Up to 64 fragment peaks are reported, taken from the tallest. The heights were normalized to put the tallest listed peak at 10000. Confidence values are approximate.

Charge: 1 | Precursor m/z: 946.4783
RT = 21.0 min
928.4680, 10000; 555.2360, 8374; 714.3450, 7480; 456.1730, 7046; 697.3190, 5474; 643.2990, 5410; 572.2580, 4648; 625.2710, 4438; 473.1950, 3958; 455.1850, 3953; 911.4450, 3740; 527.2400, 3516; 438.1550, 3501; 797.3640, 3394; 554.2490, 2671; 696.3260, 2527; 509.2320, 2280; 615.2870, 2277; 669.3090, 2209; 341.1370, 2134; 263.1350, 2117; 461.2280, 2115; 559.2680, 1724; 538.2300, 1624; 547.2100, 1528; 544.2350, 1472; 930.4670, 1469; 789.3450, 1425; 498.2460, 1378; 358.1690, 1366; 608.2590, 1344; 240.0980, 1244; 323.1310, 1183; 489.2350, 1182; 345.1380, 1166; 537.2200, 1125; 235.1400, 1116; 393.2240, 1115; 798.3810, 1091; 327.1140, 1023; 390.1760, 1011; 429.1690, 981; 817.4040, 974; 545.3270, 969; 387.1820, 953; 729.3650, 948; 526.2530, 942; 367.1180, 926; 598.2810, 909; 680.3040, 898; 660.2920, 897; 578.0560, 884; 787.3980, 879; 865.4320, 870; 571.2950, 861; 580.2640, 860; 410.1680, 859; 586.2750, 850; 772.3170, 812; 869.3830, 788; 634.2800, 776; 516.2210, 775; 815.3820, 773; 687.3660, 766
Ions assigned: [(345.1380, "QTD internal"), (358.1690, "b3+"), (387.1820, "TDVA internal"), (455.1850, "b4-H2O+"), (456.1730, "b4-NH3+"), (473.1950, "b4+"), (554.2490, "b5-H2O+"), (555.2360, "b5-NH3+"), (572.2580, "b5+"), (643.2990, "b6+"), (696.3260, "b7-H2O+"), (787.3980, "a8+"), (815.3820, "b8+"), (928.4680, "p-H2O+")]
Top candidate: QQTDVAATL
Match confidence: high
Next best: -
Formula: C39H67N11O16
Monoisotopic mass: 945.4767 Da
Precursor mass error: -6.0 ppm
Backbone bonds with an ion: 5 of 8
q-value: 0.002
Protein: GPI ethanolamine phosphate transferase 2, catalytic subunit (PIGG, Q5H8A4)
Protein positions: 310-318
Protein's organism: Homo sapiens
Precursor neutral mass: 945.471 Da
Order taken from the database: Q1-T3, A7-T8

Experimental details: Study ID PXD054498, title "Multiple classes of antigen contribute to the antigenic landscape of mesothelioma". Organism of origin: Homo sapiens. Experimental condition: material: pleural effusion cells; clinical group: epithelioid malignant pleural mesothelioma; extract: HLA class I peptides (W6/32 immunoprecipitation). Undigested sample; no protease applied. Acquired on Bruker Daltonics timsTOF series.